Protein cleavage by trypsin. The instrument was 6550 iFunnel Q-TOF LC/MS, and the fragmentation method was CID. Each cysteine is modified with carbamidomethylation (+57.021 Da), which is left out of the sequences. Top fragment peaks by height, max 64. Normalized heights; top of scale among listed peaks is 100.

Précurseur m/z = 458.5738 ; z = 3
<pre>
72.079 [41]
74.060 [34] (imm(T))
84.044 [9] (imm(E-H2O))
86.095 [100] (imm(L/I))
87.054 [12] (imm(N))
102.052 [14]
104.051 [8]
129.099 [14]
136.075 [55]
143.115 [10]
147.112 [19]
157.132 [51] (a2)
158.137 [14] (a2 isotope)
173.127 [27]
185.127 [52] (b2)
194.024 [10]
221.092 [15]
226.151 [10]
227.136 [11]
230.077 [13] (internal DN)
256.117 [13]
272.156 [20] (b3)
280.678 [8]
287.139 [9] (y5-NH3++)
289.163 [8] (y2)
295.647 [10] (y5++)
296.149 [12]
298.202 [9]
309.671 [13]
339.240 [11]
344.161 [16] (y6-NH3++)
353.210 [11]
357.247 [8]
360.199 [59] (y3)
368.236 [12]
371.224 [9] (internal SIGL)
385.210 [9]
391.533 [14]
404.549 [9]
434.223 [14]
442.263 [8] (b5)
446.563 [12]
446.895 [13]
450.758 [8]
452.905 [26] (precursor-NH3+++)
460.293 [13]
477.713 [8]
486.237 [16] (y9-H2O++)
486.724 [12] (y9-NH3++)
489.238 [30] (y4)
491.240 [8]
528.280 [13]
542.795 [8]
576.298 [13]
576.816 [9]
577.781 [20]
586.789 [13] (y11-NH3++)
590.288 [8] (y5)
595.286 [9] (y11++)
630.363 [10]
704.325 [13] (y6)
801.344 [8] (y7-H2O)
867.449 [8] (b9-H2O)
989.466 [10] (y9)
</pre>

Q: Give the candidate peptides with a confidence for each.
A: LASIGLDNTEANR [99%]

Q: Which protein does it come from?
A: Fructose-bisphosphate aldolase (L484_025843, W9R2N5, Morus notabilis), residues 75 to 87.

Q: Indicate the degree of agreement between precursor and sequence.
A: The mass error is +3.6 ppm, as the calculated m/z is 458.5722.